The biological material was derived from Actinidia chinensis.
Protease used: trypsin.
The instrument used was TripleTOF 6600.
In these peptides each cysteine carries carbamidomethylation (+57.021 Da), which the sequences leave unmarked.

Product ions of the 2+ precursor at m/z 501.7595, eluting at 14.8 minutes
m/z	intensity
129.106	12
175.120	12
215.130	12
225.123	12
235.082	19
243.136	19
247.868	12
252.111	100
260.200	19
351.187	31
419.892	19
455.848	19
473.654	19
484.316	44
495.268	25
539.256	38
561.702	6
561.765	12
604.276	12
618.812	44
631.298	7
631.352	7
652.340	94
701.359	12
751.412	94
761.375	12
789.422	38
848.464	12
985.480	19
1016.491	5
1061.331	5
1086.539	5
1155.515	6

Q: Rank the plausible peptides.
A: NHVLYSNR
Match probability: 98%

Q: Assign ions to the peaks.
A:
175.12 y1 +R
539.26 y4 +YSN
652.34 y5 +L
751.41 y6 +V
252.11 b2 +NH
235.08 b2-17